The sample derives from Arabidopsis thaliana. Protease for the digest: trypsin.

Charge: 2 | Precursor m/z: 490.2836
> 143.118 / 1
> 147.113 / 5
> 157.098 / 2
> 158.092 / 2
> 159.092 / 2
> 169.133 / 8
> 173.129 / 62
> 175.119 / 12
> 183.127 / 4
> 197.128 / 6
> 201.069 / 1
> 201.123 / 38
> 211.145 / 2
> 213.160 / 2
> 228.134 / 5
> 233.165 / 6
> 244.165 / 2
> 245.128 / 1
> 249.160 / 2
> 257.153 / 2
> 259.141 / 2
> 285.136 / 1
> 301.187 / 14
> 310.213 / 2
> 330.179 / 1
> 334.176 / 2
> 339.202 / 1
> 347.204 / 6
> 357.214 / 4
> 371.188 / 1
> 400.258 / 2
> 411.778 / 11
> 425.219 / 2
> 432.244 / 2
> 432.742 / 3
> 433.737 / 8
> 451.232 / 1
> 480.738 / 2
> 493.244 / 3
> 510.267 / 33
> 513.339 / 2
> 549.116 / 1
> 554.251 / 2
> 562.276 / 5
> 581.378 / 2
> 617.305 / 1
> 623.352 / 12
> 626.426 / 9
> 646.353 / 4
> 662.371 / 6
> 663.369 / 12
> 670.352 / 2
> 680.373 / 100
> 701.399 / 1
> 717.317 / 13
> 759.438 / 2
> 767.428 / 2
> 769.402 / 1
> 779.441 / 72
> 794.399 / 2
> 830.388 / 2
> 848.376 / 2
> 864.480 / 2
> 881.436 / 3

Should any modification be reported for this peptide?
No modifications to list.

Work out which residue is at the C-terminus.
Arginine, R.

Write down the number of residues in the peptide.
Number of residues: 9.

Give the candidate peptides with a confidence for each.
1. SLVGIYATR, probability 99%

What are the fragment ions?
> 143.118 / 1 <unassigned>
> 147.113 / 5 <unassigned>
> 157.098 / 2 <VG internal>
> 158.092 / 2 <y1-NH3>
> 159.092 / 2 <unassigned>
> 169.133 / 8 <unassigned>
> 173.129 / 62 <a2>
> 175.119 / 12 <y1>
> 183.127 / 4 <unassigned>
> 197.128 / 6 <unassigned>
> 201.069 / 1 <unassigned>
> 201.123 / 38 <b2>
> 211.145 / 2 <unassigned>
> 213.160 / 2 <LV internal>
> 228.134 / 5 <unassigned>
> 233.165 / 6 <unassigned>
> 244.165 / 2 <unassigned>
> 245.128 / 1 <unassigned>
> 249.160 / 2 <unassigned>
> 257.153 / 2 <unassigned>
> 259.141 / 2 <y2-NH3>
> 285.136 / 1 <unassigned>
> 301.187 / 14 <unassigned>
> 310.213 / 2 <unassigned>
> 330.179 / 1 <y3-NH3>
> 334.176 / 2 <GIY internal>
> 339.202 / 1 <b4-H2O>
> 347.204 / 6 <y3>
> 357.214 / 4 <b4>
> 371.188 / 1 <unassigned>
> 400.258 / 2 <unassigned>
> 411.778 / 11 <unassigned>
> 425.219 / 2 <unassigned>
> 432.244 / 2 <unassigned>
> 432.742 / 3 <unassigned>
> 433.737 / 8 <unassigned>
> 451.232 / 1 <unassigned>
> 480.738 / 2 <unassigned>
> 493.244 / 3 <y4-NH3>
> 510.267 / 33 <y4>
> 513.339 / 2 <unassigned>
> 549.116 / 1 <unassigned>
> 554.251 / 2 <unassigned>
> 562.276 / 5 <unassigned>
> 581.378 / 2 <unassigned>
> 617.305 / 1 <unassigned>
> 623.352 / 12 <y5>
> 626.426 / 9 <unassigned>
> 646.353 / 4 <unassigned>
> 662.371 / 6 <unassigned>
> 663.369 / 12 <unassigned>
> 670.352 / 2 <unassigned>
> 680.373 / 100 <y6>
> 701.399 / 1 <unassigned>
> 717.317 / 13 <unassigned>
> 759.438 / 2 <unassigned>
> 767.428 / 2 <unassigned>
> 769.402 / 1 <unassigned>
> 779.441 / 72 <y7>
> 794.399 / 2 <unassigned>
> 830.388 / 2 <unassigned>
> 848.376 / 2 <unassigned>
> 864.480 / 2 <unassigned>
> 881.436 / 3 <unassigned>